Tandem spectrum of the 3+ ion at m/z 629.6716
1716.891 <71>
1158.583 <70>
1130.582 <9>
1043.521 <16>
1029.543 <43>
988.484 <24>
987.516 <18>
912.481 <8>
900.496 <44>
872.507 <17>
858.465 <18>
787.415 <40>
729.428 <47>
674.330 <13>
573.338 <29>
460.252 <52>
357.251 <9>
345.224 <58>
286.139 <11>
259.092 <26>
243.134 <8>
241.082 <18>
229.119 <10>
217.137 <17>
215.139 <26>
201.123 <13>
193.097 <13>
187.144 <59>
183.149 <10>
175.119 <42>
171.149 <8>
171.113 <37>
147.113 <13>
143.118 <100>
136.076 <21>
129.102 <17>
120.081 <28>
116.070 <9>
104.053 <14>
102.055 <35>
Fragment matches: 102.055 immonium E; 104.053 immonium M; 143.118 a2; 171.113 b2; 175.119 y1; 201.123 internal VT; 215.139 internal IE-28; 229.119 internal DL; 241.082 internal EE-18; 243.134 internal IE; 259.092 internal EE; 286.139 internal EVG; 345.224 y3; 460.252 y4; 573.338 y5; 674.330 b6; 729.428 y7; 787.415 b7; 858.465 y8; 872.507 a8; 900.496 b8; 987.516 y9; 1029.543 b9; 1130.582 a10; 1158.583 b10; 1716.891 y15
Interpretation: AVTMRDLIEEVGLDAVR
Probability correct: 99%
Modified residues: none
Mass error: -0.1 ppm
Intensity explained: 77%
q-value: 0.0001
Protein: Arginine--tRNA ligase (argS, P46906)
Residues: 390-406
Protein's organism: Bacillus subtilis
Observed mass: 1885.993 Da

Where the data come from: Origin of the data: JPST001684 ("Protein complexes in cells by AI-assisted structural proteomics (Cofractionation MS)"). Source species: Bacillus subtilis subsp. subtilis str. 168. The sample: strain: 168. Cleaved with trypsin. Source instrument: Q Exactive.